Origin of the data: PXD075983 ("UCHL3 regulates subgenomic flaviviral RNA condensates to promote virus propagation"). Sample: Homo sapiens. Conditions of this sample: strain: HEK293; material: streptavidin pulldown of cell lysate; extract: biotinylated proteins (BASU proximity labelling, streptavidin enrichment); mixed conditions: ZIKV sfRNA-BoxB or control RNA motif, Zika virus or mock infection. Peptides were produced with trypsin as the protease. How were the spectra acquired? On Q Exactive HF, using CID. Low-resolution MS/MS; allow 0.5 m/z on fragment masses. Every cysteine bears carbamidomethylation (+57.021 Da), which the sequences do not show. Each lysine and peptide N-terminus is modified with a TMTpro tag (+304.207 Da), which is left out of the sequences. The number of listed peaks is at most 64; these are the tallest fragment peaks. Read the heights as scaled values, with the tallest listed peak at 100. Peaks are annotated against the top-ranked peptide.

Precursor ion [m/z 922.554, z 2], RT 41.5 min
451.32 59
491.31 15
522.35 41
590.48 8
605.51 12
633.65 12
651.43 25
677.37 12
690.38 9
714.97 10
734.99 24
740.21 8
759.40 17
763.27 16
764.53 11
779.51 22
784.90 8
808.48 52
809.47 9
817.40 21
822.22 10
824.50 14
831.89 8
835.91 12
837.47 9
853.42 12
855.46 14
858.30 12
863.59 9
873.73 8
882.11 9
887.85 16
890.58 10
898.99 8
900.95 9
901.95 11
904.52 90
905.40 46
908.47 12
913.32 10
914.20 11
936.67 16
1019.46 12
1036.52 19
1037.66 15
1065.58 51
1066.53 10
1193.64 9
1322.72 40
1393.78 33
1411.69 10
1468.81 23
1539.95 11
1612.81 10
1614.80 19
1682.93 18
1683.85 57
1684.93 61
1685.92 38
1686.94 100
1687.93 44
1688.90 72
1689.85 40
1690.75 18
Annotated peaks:
y1: 451.32
y2: 522.35
y3: 651.43
y7^2: 734.99
y4: 779.51
b2: 808.48
b2 13C: 809.47
y5: 908.47
b3: 936.67
y6: 1036.52
y6 13C: 1037.66
b4: 1065.58
b4 13C: 1066.53
b5: 1193.64
b6: 1322.72
b7: 1393.78
y7: 1468.81
Suggested sequence: AKQEQEAK
Assignment confidence: firm
PTMs: only the fixed ones
Molecular formula: C62[13C]21H141N15[15N]6O24
Matched intensity: 32%
Backbone bonds with an ion: 7 of 7
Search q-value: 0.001
From protein: Lupus La protein (SSB, P05455)
Position in protein: 207-214
Species: Homo sapiens
Observed mass: 1843.093 Da
Order taken from the database: none